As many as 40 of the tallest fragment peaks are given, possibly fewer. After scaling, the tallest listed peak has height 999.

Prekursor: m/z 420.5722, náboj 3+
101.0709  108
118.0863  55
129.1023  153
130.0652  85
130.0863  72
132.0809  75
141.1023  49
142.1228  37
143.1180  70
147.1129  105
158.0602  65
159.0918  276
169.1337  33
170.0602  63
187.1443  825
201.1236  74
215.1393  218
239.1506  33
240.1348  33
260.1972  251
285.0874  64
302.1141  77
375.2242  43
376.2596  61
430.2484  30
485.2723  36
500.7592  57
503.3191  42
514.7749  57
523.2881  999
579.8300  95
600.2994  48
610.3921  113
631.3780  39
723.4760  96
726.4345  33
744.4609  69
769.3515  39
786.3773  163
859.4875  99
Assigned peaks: {"147.1129": "y1 +K", "260.1972": "y2 +L", "375.2242": "y3 +D", "503.3191": "y4 +K", "631.3780": "y5 +Q", "744.4609": "y6 +I", "859.4875": "y7 +D", "430.2484": "y7 2+", "523.2881": "y8 2+ +W", "579.8300": "y9 2+ +L", "215.1393": "b2 +TL", "500.7592": "b8 2+", "129.1023": "y1-H2O", "130.0863": "y1-NH3", "514.7749": "y8-NH3 2+", "187.1443": "a2", "302.1141": "internal WD", "485.2723": "internal DIQK", "101.0709": "Q immonium", "159.0918": "W immonium"}
Top candidate: TLWDIQKDLK [99%]
PTMs: none | Calculated mass: 1258.6921 Da | Error: +2.1 ppm | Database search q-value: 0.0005 | From protein: L-lactate dehydrogenase B chain (LDHB, P07195) | Residues: 323-332 | Taxon: Homo sapiens

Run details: The sample material stems from Homo sapiens. Recorded for this sample: run type: fraction series; strain: SK-N-MC expressing HLA-A*02:01; material: cells; health: Ewing sarcoma; treatment: interferon gamma; dose: 100 IU/mL; time: 24 h; extract: HLA class I peptides (bb7.2 immunoprecipitation); fraction: 3. Protease treatment was omitted before the peptides were measured. Setup: Orbitrap Fusion, HCD.